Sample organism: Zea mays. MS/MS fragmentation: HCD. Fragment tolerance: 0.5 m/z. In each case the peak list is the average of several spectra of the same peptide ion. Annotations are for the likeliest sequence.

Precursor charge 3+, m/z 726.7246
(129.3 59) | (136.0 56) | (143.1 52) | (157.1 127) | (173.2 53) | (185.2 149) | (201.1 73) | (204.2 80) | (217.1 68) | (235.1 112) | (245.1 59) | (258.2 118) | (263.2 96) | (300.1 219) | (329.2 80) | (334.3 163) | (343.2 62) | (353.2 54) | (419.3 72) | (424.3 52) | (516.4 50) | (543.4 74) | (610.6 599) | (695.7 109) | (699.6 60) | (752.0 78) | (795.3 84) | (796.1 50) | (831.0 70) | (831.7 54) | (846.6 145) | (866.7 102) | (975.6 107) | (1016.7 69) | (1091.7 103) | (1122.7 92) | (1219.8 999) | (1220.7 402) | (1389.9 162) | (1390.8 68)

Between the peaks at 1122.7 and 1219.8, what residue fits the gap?
Subtraction gives 97.1, which matches the residue mass of proline (P) (97.1).

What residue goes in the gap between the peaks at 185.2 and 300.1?
Subtraction gives 114.9, which matches the residue mass of aspartate (D) (115.0).

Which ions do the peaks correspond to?
a2 = 157.1, b2 = 185.2, y2 = 204.2, b3 = 300.1, a4 = 419.3, y5 = 543.4, y10²⁺ = 610.6, y12²⁺ = 695.7, y6 = 699.6, y13²⁺ = 752.0, y14²⁺ = 795.3, y15²⁺ = 831.0, y7 = 846.6, y16²⁺ = 866.7, y8 = 975.6, b19²⁺ = 1016.7, y9 = 1122.7, y10 = 1219.8, y10 iso1 = 1220.7, y12 = 1389.9, y12 iso1 = 1390.8

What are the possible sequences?
LADFAASLGLPFEFRPIEGK
Certainty: 99%